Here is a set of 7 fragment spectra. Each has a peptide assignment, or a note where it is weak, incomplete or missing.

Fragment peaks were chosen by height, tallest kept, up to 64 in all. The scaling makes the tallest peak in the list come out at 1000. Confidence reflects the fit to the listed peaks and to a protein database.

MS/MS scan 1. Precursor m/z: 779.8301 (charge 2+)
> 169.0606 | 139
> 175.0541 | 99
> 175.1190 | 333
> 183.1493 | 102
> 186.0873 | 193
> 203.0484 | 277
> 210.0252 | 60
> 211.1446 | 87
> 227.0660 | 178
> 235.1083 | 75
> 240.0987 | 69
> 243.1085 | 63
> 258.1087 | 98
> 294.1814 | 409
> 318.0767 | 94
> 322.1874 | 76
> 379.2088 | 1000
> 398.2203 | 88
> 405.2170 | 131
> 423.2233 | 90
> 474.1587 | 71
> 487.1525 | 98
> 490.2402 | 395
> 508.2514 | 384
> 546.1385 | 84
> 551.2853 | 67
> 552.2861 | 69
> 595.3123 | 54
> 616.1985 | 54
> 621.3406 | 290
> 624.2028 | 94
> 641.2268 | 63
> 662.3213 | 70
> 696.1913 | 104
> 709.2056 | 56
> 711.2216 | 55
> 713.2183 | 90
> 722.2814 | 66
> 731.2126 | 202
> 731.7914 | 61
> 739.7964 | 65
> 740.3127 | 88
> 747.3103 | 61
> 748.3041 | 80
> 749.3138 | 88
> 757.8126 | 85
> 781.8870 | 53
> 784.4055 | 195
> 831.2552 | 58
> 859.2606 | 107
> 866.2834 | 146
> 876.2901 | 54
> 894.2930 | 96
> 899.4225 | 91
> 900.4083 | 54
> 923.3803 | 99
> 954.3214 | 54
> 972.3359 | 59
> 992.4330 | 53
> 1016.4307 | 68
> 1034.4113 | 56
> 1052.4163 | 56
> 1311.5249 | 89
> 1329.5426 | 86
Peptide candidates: {"GQGTYEDYLEGFR and an aluminium ion in place of three protons (+23.958 Da), position not fixed by the fragments": "highly likely"}
Species: Homo sapiens
Assigned peaks:
169.0606 b2-NH3
175.1190 y1
186.0873 b2
243.1085 b3
322.1874 y2
379.2088 y3
490.2402 y4-H2O
508.2514 y4
621.3406 y5
784.4055 y6
923.3803 y7
1034.4113 y8-H2O

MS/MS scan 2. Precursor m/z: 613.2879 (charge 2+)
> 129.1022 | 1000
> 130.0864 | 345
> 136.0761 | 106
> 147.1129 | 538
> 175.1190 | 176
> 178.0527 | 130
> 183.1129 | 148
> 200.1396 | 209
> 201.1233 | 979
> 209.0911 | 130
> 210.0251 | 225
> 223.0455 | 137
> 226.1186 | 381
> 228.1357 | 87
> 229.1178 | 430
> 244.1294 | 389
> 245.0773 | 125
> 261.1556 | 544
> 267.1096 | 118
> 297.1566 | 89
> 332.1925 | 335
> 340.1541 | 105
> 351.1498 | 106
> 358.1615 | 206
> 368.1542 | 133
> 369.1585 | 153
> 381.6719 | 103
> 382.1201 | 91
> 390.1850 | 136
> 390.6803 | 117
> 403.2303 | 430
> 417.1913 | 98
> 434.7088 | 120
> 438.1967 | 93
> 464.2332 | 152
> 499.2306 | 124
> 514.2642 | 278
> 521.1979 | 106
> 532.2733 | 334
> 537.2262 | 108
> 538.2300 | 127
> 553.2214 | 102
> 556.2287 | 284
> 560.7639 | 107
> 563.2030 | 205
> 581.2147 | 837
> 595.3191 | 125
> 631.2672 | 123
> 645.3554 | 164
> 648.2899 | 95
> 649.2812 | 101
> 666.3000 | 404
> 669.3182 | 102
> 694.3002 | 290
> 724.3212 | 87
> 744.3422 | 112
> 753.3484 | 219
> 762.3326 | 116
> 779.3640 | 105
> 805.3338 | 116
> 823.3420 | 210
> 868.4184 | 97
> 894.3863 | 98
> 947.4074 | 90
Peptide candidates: no reliable match

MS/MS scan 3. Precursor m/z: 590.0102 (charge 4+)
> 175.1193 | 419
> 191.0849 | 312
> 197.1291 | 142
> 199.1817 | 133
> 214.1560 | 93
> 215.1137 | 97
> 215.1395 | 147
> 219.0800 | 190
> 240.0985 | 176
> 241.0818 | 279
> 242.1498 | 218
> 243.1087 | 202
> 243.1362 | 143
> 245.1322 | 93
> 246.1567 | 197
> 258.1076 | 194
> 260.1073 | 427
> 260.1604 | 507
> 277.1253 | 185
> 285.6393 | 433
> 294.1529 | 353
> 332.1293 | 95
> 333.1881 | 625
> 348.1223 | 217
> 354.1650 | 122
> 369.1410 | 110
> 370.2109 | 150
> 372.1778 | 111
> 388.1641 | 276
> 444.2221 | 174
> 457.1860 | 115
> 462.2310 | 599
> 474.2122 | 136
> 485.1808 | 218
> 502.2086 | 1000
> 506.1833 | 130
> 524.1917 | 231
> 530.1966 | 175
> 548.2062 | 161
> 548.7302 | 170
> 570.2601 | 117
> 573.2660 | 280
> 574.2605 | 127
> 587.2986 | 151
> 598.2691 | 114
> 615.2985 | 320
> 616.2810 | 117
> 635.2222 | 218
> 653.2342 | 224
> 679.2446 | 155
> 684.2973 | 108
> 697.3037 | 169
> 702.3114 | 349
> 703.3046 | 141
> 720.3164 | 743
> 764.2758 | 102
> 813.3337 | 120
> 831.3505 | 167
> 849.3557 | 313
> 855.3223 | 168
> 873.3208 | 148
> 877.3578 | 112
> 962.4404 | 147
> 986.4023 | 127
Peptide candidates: {"MQQNIQELEEQLEEEESAR, carrying an aluminium ion in place of three protons (+23.958 Da) at an undetermined site": "highly likely"}
Species: Homo sapiens
Assigned peaks:
175.1193 y1
214.1560 int IQ-CO
215.1137 int QN-CO
215.1395 int EL-CO
240.0985 int QE-H2O
242.1498 int IQ
243.1087 int QN
243.1362 int EL
246.1567 y2
258.1076 int QE
260.1073 b2
333.1881 y3
354.1650 int ELE-H2O
372.1778 int ELE
388.1641 b3
444.2221 y4-H2O
462.2310 y4
474.2122 a4
485.1808 b4-NH3
502.2086 b4
524.1917 int EQLE(+23.96)
548.7302 y9-H2O++
573.2660 y5-H2O
587.2986 a5
598.2691 b5-NH3
615.2985 b5
702.3114 y6-H2O
720.3164 y6
873.3208 y7
986.4023 y8

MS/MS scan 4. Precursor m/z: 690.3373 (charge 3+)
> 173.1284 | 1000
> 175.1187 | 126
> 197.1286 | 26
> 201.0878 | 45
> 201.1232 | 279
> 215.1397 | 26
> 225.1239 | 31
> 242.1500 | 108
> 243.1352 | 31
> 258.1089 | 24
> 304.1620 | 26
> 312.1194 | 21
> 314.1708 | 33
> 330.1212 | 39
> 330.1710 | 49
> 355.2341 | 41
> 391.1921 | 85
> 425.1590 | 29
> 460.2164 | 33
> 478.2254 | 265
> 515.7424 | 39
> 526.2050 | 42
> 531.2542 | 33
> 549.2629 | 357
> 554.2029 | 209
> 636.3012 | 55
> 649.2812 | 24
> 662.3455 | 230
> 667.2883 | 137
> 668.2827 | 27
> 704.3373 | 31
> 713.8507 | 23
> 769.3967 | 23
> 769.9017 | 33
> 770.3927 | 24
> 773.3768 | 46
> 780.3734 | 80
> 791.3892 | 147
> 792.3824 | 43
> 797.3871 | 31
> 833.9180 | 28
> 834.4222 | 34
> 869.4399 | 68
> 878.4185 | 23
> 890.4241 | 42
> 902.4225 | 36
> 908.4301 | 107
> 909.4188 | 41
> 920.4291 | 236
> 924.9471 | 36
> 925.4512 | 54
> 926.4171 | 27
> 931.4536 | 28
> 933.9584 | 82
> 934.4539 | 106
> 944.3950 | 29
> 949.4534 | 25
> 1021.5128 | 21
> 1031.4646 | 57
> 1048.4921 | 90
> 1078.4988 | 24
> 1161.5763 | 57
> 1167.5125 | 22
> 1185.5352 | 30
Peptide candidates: {"SLEAEILQLQEELASSER plus an aluminium ion in place of three protons (+23.958 Da), site not determined": "highly likely"}
Species: Homo sapiens
Assigned peaks:
173.1284 a2
175.1187 y1
201.0878 int EA
201.1232 b2
215.1397 int LE-CO
225.1239 int LE-H2O
242.1500 int LQ
243.1352 int LE
258.1089 int QE
304.1620 y2
314.1708 int LEA
355.2341 int ILQ
391.1921 y3
460.2164 y4-H2O
478.2254 y4
515.7424 y9-H2O++
526.2050 a5
531.2542 y5-H2O
549.2629 y5
554.2029 b5
649.2812 b6-H2O
662.3455 y6
667.2883 b6
773.3768 y7-H2O
780.3734 b7
791.3892 y7
890.4241 b8-H2O
902.4225 y8-H2O
908.4301 b8
920.4291 y8
1021.5128 b9
1031.4646 y9-NH3
1048.4921 y9
1161.5763 y10

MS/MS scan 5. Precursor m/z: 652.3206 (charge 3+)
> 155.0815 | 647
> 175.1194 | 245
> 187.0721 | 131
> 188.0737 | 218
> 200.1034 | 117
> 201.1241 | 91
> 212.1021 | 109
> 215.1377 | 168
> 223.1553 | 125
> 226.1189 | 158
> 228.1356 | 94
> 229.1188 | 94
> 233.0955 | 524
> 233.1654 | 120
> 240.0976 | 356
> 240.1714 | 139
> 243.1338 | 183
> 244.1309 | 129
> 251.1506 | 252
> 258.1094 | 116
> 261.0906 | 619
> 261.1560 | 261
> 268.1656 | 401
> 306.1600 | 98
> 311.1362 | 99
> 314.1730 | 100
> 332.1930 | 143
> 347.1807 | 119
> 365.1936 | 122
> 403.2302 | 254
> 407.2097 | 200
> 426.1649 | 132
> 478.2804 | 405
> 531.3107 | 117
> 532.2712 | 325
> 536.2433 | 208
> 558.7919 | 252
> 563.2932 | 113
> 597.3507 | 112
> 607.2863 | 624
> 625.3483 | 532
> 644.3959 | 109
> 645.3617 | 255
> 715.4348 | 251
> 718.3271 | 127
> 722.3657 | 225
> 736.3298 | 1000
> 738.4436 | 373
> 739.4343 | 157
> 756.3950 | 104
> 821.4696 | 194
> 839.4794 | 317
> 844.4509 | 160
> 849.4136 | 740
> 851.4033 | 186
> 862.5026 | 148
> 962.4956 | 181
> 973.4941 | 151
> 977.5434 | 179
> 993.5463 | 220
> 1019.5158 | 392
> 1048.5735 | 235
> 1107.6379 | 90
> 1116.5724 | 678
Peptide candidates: {"MEIDLKDLEAQIEAANK with an aluminium ion in place of three protons (+23.958 Da) (unlocalised)": "highly likely"}
Species: Homo sapiens
Assigned peaks:
233.0955 a2
244.1309 y2-NH3
261.0906 b2
261.1560 y2
314.1730 y6-H2O++
332.1930 y3
403.2302 y4
532.2712 y5
645.3617 y6
756.3950 y7-NH3
844.4509 y8
973.4941 y9

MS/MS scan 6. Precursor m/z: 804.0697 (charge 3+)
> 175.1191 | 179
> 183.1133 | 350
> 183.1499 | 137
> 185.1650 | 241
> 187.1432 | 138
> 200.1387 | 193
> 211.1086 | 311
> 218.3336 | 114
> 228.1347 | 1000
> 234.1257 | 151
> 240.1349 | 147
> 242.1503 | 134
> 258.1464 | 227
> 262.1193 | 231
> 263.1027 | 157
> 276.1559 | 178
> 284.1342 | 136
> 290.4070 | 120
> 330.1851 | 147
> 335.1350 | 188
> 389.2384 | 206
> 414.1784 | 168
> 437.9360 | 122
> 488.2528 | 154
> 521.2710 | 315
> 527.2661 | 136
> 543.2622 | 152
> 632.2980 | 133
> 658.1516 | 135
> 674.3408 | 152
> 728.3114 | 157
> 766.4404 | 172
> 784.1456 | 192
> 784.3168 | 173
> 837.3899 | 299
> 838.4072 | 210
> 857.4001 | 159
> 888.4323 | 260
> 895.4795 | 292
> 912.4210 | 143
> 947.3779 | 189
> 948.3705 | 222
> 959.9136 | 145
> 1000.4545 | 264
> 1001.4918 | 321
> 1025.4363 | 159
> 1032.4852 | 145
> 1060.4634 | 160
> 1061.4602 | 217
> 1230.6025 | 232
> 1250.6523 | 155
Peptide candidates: {"INFDVTGYIVGANIETYLLEK and a potassium ion in place of a proton (+37.956 Da), position not fixed by the fragments": "about even"}
Assigned peaks:
200.1387 a2
211.1086 b2-NH3
228.1347 b2
258.1464 y2-H2O
276.1559 y2
389.2384 y3
728.3114 b6
766.4404 y6
895.4795 y7
948.3705 b8
1061.4602 b9
1250.6523 y11

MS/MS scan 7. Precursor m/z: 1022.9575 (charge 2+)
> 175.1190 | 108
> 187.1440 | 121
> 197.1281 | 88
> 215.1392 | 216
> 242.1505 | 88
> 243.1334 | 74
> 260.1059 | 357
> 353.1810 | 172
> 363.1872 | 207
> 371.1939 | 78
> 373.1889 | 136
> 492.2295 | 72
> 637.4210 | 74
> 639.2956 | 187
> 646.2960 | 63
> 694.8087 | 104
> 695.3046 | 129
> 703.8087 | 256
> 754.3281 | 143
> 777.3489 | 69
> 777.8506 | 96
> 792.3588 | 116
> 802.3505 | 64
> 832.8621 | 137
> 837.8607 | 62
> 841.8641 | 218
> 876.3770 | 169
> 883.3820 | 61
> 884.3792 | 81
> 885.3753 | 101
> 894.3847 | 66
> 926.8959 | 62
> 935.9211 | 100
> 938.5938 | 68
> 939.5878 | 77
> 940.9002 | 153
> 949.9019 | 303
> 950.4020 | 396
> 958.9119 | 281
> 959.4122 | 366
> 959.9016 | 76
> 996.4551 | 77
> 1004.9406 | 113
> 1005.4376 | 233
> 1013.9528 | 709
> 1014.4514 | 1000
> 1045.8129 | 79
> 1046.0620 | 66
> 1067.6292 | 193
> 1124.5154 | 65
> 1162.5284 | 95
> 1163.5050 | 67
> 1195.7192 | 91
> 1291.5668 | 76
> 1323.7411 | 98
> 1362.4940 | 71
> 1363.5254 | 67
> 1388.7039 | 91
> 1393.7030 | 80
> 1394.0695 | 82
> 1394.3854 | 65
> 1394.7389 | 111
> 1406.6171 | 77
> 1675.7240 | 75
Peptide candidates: {"ELQAQIAELQEDFESEK, carrying a calcium ion in place of two protons (+37.947 Da) at an undetermined site": "highly likely"}
Species: Homo sapiens
Assigned peaks:
215.1392 a2
243.1334 b2
353.1810 b3-H2O
363.1872 y3
371.1939 b3
492.2295 y4
639.2956 y5
754.3281 y6
802.3505 y13++
837.8607 y14++
883.3820 y7
949.9019 y16-NH3++
950.4020 y16-NH3++ isotope
1013.9528 parent-H2O++
1014.4514 parent-NH3++
1124.5154 y9
1162.5284 b10
1291.5668 b11
1406.6171 b12

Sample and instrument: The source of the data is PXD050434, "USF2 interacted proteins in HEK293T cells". In terms of species, the sample is from Homo sapiens. The peptides result from digestion with trypsin. Note that the data were acquired on Orbitrap Exploris 240 with HCD fragmentation.